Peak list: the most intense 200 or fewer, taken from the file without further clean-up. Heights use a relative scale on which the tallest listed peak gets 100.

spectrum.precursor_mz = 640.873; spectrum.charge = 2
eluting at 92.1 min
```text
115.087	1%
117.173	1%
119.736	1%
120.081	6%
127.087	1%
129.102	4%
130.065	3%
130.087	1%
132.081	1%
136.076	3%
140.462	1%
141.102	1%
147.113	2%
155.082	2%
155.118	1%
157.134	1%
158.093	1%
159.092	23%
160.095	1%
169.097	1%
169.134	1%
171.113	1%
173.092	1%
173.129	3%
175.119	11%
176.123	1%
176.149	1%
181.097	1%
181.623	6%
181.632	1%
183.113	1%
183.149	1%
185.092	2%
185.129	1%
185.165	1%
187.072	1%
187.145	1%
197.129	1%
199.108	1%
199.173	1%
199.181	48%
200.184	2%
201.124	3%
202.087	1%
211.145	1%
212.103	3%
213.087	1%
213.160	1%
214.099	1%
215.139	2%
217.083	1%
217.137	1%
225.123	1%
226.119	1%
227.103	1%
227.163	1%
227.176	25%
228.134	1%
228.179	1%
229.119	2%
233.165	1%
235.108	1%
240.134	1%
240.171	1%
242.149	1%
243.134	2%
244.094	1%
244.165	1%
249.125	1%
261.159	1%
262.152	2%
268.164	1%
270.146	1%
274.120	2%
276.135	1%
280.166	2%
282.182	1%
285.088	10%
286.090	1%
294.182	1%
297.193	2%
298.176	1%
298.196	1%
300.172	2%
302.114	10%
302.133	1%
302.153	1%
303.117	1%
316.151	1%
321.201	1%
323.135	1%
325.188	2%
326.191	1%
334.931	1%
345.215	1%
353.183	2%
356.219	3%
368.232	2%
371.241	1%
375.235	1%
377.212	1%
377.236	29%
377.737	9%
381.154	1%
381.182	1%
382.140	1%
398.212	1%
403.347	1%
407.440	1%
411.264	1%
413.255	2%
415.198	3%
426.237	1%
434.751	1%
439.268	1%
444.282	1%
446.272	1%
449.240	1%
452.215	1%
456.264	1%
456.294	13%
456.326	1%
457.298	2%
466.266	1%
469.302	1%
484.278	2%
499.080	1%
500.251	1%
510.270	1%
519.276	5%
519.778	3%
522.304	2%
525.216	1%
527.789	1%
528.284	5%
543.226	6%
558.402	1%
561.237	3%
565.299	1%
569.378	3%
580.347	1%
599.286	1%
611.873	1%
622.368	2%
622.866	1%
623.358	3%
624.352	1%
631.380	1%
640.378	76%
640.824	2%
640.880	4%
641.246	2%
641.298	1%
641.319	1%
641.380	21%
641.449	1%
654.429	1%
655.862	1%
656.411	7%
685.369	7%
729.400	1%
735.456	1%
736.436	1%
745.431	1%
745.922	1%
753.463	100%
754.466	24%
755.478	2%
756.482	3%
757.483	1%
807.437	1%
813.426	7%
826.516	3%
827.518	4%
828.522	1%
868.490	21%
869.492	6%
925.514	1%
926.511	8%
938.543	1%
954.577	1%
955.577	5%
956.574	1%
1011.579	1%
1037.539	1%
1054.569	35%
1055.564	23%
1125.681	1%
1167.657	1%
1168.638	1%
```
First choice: LIWDPSLPALR (confident)
PTMs: none
Explained intensity: 60%
Cleavages seen: 8 of 10
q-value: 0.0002
From protein: Mitochondrial fission regulator (Mtfr2, A0A9J7FFM4)
Location: 131-141
Neutral mass: 1279.731 Da
Fragment annotation:
internal PA-CO	141.102
internal AL-CO	157.134
y1-NH3	158.093
immonium W	159.092
immonium W+i	160.095
internal PA	169.097
internal SL-CO	173.129
y1	175.119
y1+i	176.123
internal SL-H2O	183.113
internal LP-CO	183.149
internal PS	185.092
internal AL	185.129
a2	199.181
a2+i	200.184
internal SL	201.124
internal LP	211.145
internal DP	213.087
b2	227.176
b2+i	228.179
internal WD-CO	274.120
internal PSL-H2O	280.166
internal LPA	282.182
internal PSL	298.176
internal IW	300.172
internal WD	302.114
internal WD+i	303.117
y7-H2O(2+)	368.232
y7(2+)	377.236
y7(2+)+i	377.737
b3	413.255
internal IWD	415.198
y8-NH3(2+)	426.237
y8(2+)	434.751
y4-NH3	439.268
y4	456.294
y4+i	457.298
internal PSLPA	466.266
b4-H2O	510.270
y9-NH3(2+)	519.276
y9-NH3(2+)+i	519.778
y9(2+)	527.789
b4	528.284
y5	569.378
y6	656.411
y7-H2O	735.456
y7-NH3	736.436
y7	753.463
y7+i	754.466
b7-H2O	807.437
y8	868.490
y8+i	869.492
y9-NH3	1037.539
y9	1054.569
y9+i	1055.564
y10	1167.657
Looks chimeric with: LLELQYFISR (2+, m/z 641.37): y2 262.152, b3 356.219, y3 375.235, b4 469.302, y4 522.304, y5 685.369, y6 813.426, y7 926.511, y9 1168.638

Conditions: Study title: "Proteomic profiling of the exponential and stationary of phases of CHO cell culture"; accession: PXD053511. Sample organism: Cricetulus griseus. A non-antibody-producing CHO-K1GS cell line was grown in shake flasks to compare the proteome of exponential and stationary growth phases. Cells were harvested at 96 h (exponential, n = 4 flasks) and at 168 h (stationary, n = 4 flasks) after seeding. Recorded for this sample: strain: CHO-K1GS (non-antibody producing); material: cell pellet; medium: CD FortiCHO with 4 mM L-glutamine; treatment: cycloheximide before harvest; dose: 100 µg/ml for 5 min; time: 96 h (exponential phase). Protease: trypsin. Fragmentation: HCD; instrument: Orbitrap Eclipse.